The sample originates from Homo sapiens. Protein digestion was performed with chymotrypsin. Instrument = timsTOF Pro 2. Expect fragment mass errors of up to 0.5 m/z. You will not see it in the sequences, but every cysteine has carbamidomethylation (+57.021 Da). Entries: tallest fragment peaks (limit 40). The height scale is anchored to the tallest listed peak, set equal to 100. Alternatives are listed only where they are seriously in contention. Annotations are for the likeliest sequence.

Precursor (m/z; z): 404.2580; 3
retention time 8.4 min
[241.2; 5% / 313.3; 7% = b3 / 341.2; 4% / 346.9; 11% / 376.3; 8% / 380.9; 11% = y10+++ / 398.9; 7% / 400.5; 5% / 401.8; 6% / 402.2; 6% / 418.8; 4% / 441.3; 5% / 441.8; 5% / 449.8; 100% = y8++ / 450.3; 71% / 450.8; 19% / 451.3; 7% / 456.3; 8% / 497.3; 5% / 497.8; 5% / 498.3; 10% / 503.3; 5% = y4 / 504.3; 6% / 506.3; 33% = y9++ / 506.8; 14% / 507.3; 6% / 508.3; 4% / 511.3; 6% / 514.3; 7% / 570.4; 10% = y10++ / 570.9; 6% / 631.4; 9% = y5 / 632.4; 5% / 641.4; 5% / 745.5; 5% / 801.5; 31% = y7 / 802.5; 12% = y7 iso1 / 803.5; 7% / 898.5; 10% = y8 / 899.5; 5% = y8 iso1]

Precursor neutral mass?
From (m/z − 1.00728) × 3 we get 1209.752 Da.

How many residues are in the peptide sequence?
11 residues long.

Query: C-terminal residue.
E (glutamate).

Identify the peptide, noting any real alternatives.
AKIPGLKRKAE
Match confidence: 0.99
Next best: none

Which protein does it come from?
Reticulon-4 (RTN4, Q9NQC3), residues 1182 to 1192.

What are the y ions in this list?
y4, y5, y7, y8, y9 and y10.

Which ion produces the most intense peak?
You are looking at y8++ at m/z 449.8, which corresponds to the last 8 residues (PGLKRKAE), charge 2+.

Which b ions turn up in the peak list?
b3.